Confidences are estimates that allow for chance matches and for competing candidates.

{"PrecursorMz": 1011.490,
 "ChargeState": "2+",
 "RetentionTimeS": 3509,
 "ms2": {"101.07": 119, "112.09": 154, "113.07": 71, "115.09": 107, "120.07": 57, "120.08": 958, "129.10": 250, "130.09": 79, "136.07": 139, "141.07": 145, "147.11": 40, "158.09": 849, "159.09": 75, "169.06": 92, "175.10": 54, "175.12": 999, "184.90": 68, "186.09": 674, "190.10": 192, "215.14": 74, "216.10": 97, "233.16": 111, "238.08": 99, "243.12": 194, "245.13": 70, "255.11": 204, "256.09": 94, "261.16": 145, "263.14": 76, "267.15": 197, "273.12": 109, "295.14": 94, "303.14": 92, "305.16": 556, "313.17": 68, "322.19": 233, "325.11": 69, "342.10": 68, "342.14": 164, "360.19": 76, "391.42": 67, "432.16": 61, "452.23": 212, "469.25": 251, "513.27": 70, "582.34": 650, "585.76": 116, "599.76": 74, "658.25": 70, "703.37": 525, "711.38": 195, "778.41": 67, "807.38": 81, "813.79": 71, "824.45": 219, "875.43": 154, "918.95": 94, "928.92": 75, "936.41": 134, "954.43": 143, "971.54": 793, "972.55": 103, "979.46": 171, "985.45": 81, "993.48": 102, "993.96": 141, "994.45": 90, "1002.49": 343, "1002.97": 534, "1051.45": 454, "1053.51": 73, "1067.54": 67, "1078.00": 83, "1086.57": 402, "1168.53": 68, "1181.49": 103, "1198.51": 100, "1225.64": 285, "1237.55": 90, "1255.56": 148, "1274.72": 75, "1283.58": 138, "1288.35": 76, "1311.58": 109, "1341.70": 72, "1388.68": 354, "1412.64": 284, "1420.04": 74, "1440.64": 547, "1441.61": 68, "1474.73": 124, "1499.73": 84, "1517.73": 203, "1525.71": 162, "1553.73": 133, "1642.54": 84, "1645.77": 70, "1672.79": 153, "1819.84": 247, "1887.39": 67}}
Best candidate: NASSQEYRDFLELFFR [0.99]
Theoretical neutral mass: 2020.9643 Da | Share of listed intensity explained: 71% | Bond coverage: 11 of 15 | Neutral mass: 2020.965 Da
Assigned peaks: 175.12: y1; 322.19: y2; 469.25: y3; 582.34: y4; 711.38: y5; 971.54: y7; 1086.57: y8; 703.37: y10 2+; 875.43: y13 2+; 918.95: y14 2+; 186.09: b2; 273.12: b3; 936.41: b8; 1051.45: b9; 1198.51: b10; 599.76: b10 2+; 1311.58: b11; 1440.64: b12; 1553.73: b13; 305.16: y2-NH3; 452.23: y3-NH3; 1225.64: y9-NH3; 1388.68: y10-NH3; 1517.73: y11-NH3; 1819.84: y14-NH3; 169.06: b2-NH3; 255.11: b3-H2O; 256.09: b3-NH3; 342.14: b4-H2O; 1181.49: b10-NH3; 158.09: a2; 245.13: a3; 1412.64: a12; 1002.49: precursor-H2O 2+; 1002.97: precursor-NH3 2+; 216.10: int(SQ); 233.16: int(FL-CO); 261.16: int(FL); 267.15: int(FF-CO); 295.14: int(FF); 101.07: imm. Q; 112.09: imm. R-NH3; 120.08: imm. F; 136.07: imm. Y

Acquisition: Recorded for this sample: run type: standard. Fragmented using HCD. These are synthetic peptides, not a digest.